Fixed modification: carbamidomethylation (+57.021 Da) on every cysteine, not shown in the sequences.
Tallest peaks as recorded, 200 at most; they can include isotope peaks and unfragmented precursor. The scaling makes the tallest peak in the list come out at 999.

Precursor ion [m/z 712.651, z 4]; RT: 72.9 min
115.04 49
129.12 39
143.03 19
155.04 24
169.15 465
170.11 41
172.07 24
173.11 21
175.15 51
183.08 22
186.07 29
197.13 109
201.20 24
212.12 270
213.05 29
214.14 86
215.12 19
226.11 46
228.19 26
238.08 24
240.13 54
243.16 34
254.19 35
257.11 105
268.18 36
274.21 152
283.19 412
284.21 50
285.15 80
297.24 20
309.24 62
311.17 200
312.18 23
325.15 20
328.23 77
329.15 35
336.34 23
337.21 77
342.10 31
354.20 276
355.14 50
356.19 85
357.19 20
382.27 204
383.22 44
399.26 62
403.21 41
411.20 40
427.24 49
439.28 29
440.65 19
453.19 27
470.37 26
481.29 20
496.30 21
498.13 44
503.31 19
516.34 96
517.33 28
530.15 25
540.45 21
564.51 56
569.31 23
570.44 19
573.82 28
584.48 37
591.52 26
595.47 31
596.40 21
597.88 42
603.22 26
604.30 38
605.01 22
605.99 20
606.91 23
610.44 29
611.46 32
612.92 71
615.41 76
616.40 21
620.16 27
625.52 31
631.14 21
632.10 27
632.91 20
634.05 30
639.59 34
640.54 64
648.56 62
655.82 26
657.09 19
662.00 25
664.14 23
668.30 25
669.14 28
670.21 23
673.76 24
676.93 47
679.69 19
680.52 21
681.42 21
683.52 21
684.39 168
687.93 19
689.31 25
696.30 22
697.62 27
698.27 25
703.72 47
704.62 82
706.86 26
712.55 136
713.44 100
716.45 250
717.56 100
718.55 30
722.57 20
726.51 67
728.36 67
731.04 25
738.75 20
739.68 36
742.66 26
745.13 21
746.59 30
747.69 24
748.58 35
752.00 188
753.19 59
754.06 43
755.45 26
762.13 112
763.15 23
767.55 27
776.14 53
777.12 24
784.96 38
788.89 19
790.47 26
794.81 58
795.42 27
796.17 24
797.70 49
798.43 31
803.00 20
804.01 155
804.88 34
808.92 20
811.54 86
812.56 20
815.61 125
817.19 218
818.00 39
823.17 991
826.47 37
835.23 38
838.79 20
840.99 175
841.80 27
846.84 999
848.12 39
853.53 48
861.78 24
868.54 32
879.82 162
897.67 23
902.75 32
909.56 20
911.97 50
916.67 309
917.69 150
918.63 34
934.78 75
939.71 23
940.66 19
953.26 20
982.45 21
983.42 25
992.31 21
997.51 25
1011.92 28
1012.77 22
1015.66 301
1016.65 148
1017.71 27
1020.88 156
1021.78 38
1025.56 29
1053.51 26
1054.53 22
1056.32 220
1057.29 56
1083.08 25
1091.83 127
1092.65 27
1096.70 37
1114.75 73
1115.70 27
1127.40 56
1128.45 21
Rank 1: GGPVAGGVAAAGDRLNKNQVVTVTVLEVR, high
Mods: none
Molecular formula: C122H211N39O39
Calculated mass: 2846.5726 Da
Explained intensity: 49%
Bonds covered: 20 of 28
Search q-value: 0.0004
Source protein: 30S ribosomal protein S1 (rpsA, A0A147J5T8)
Location: 446-474
Ion assignments: y1 = 175.15, y2 = 274.21, y3 = 403.21, y4 = 516.34, y5 = 615.41, y6 = 716.45, y7 = 815.61, y8 = 916.67, y9 = 1015.66, y10 = 1114.75, y18^2+ = 1020.88, y19^2+ = 1056.32, y19^3+ = 704.62, y20^2+ = 1091.83, y21^3+ = 752.00, y24^3+ = 823.17, y25^3+ = 846.84, y26^3+ = 879.82, b2 = 115.04, b3 = 212.12, b4 = 311.17, b5 = 382.27, b6 = 439.28, b7 = 496.30, y2-17 = 257.11, a4 = 283.19, a5 = 354.20, b5 M+1 = 383.22, y4 M+1 = 517.33, y5 M+1 = 616.40, y6 M+1 = 717.56, y8 M+1 = 917.69, y9 M+1 = 1016.65, y10 M+1 = 1115.70

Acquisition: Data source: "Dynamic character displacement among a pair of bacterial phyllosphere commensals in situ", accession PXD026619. Organisms in this study: Rhizobium sp. Leaf68 and Sphingomonas sp. Leaf257. Digestion: trypsin. For these measurements the instrument was Orbitrap Fusion and fragmentation was done by HCD. Expect fragment mass errors of up to 0.5 m/z.